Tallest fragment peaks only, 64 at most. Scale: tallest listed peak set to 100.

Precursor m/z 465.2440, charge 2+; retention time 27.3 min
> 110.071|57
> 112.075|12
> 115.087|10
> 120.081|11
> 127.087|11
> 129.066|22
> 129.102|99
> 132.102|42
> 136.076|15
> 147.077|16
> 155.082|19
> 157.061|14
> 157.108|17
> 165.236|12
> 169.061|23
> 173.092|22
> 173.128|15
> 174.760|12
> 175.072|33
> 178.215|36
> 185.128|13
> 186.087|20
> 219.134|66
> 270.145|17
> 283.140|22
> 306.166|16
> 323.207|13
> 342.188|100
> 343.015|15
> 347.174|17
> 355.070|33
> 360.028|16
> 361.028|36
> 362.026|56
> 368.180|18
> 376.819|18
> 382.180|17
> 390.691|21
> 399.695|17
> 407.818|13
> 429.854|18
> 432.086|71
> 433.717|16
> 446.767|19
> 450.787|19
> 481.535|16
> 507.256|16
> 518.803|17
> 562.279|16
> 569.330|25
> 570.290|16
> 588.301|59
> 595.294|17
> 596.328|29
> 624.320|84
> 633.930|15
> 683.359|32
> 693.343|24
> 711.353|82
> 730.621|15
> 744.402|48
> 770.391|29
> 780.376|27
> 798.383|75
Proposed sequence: GQRPGQSSL (very high)
Calculated mass: 928.4726 Da
Share of listed intensity explained: 51%
Source protein: Protein Shroom4 (SHROOM4, Q9ULL8)
Position in protein: 688-696
Stretches of unproven order: G1-Q2, P4-Q6
Peak assignments:
m/z 132.102: y1
m/z 219.134: y2
m/z 306.166: y3
m/z 588.301: y6
m/z 744.402: y7
m/z 186.087: b2
m/z 342.188: b3
m/z 624.320: b6
m/z 711.353: b7
m/z 798.383: b8
m/z 399.695: b8 2+
m/z 570.290: y6-H2O
m/z 169.061: b2-NH3
m/z 693.343: b7-H2O
m/z 347.174: b7-H2O 2+
m/z 780.376: b8-H2O
m/z 390.691: b8-H2O 2+
m/z 596.328: a6
m/z 683.359: a7
m/z 770.391: a8
m/z 127.087: internal-PG-CO
m/z 147.077: internal-SS-CO
m/z 155.082: internal-PG
m/z 157.061: internal-SS-H2O
m/z 175.072: internal-SS
m/z 283.140: internal-PGQ

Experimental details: Sample from Homo sapiens. Conditions of this sample: extract: HLA-I bound peptides (immunoprecipitation). Measurement was carried out with no protease digestion. The instrument in this experiment was Orbitrap Fusion Lumos; ions were fragmented by HCD.